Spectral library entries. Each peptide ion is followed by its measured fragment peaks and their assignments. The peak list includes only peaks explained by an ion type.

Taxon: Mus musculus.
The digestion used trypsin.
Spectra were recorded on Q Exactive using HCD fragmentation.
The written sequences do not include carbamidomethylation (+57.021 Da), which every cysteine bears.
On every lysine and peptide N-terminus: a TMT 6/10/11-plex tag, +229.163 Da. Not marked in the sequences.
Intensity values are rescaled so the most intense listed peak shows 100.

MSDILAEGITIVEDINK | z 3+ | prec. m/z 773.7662
    102.055;19 immonium E
    143.118;21 internal GI-CO
    169.060;5 internal EG-H2O
    171.112;5 internal GI
    173.092;4 internal AE-CO
    185.128;5 internal LA
    185.165;8 internal IV-CO
    187.071;9 internal EG
    187.144;24 internal IT-CO
    197.128;14 internal IT-H2O
    201.087;28 internal AE
    201.123;11 internal DI-CO
    213.159;7 internal IV
    215.139;26 internal IT
    229.118;10 internal DI
    230.170;98 whole tag
    254.149;43 internal GIT-H2O
    258.108;20 internal AEG
    272.160;18 internal GIT
    344.144;13 internal VED
    361.209;9 b1
    376.275;66 y1
    448.241;4 b2
    473.291;11 y2-NH3
    490.318;90 y2
    563.268;66 b3
    603.401;49 y3
    676.352;93 b4
    701.406;5 y4-NH3
    718.428;41 y4
    761.442;7 a5
    789.436;100 b5
    829.459;10 y5-H2O
    830.449;5 y5-NH3
    847.470;48 y5
    860.473;69 b6
    946.538;39 y6
    961.518;5 a7
    989.515;47 b7
    1046.536;73 b8
    1059.623;9 y7
    1159.619;9 b9
    1160.667;10 y8
    1242.657;19 b10-H2O
    1260.665;4 b10
Probability: 99%

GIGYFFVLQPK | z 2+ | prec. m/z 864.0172
    101.071;4 immonium Q
    120.081;18 immonium F
    136.075;6 immonium Y
    219.148;2 internal FV-CO
    230.170;57 whole tag
    242.149;2 internal LQ
    247.143;2 internal FV
    259.196;5 a1
    287.191;24 b1
    295.143;3 internal FF
    368.159;5 internal GYF
    372.280;19 a2
    376.275;18 y1
    394.211;3 internal FFV
    400.274;16 b2
    457.296;18 b3
    473.327;100 y2
    515.227;2 internal GYFF
    583.375;6 y3-H2O
    584.358;12 y3-NH3
    592.364;16 a4
    601.385;7 y3
    620.358;27 b4
    714.469;10 y4
    739.432;11 a5
    767.427;34 b5
    813.540;4 y5
    855.010;1 parent-H2O^2
    855.505;2 parent-NH3^2
    886.500;12 a6
    914.494;43 b6
    960.606;4 y6
    985.568;8 a7
    1013.562;34 b7
    1107.676;2 y7
    1126.646;18 b8
    1226.708;3 a9
    1254.705;13 b9
    1327.757;2 y9
Probability: 99%